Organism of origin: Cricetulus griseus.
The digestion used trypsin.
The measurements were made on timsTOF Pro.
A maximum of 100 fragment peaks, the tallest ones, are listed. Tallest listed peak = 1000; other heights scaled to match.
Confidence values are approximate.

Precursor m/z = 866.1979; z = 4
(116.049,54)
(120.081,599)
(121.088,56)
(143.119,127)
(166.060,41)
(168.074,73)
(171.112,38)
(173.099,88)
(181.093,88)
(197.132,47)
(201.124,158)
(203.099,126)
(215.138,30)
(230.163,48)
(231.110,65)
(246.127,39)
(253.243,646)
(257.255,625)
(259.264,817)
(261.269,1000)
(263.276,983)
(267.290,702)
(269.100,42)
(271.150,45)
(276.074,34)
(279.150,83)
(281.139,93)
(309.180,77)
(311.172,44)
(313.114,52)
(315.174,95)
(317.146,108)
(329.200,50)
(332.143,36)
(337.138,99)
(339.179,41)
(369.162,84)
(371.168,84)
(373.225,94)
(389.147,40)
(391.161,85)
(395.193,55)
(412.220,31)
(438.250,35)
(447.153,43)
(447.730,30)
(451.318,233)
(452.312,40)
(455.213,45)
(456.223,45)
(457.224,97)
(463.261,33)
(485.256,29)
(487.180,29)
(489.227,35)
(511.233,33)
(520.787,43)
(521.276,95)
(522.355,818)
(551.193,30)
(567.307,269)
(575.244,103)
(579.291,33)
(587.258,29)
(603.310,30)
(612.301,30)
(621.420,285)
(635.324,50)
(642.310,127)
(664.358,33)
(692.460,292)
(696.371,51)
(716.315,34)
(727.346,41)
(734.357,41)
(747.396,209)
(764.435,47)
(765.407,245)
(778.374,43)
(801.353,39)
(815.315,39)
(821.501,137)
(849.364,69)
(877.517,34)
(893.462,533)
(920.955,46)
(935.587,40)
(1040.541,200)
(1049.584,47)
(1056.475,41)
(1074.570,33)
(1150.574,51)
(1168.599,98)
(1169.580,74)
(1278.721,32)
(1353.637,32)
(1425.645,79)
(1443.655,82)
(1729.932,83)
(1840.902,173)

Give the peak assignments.
- y1, 451.318
- y2, 522.355
- y3, 621.420
- y4, 692.460
- y5, 821.501
- y10, 1278.721
- b2, 567.307
- b3, 664.358
- b4, 765.407
- b5, 893.462
- b6, 1040.541
- b7, 1168.599
- b9, 1443.655
- b13, 1840.902
- b4-H2O, 747.396
- b7-H2O, 1150.574
- b9-H2O, 1425.645
- internal TET, 332.143
- internal DC(cam)I, 389.147
- internal FQD, 391.161
- internal FQDC(cam), 551.193
- F immonium, 120.081

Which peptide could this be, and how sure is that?
(tmtpro)-FDPTQFQDC(cam)IVQGLTETGADLEAVAK(tmtpro)
Confidence: near certain, 99%
Competing matches: none in contention

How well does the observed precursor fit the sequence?
The calculated value is m/z 866.1993, and the resulting error is -1.6 ppm.

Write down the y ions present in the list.
y1, y2, y3, y4, y5 and y10.